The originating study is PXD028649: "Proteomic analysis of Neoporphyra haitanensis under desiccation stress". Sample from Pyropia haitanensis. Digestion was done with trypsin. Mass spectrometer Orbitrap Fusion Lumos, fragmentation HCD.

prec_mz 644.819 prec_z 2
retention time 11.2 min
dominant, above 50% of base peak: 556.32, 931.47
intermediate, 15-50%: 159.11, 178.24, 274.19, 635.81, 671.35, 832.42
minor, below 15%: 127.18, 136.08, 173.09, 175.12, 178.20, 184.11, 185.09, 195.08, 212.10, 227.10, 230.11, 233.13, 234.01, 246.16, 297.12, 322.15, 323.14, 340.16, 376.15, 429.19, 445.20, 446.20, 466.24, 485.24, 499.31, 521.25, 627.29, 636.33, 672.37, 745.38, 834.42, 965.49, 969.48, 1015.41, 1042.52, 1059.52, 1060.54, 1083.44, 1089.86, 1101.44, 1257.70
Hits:
- QTQPYN[Deamidated]GPVQR (99%)
PTMs: deamidation on N6
Formula: C55H85N17O19
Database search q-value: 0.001
Observed mass: 1287.623 Da
Order not shown by the fragments: Q1-T2, P8-Q10
Explained peaks:
175.12: y1
499.31: y4
556.32: y5
671.35: y6
834.42: y7
931.47: y8
466.24: y8++
1059.52: y9
230.11: b2
212.10: b2-H2O
340.16: b3-H2O
635.81: prec-H2O++
376.15: int(PYN[Deamidated])
136.08: Imm-Y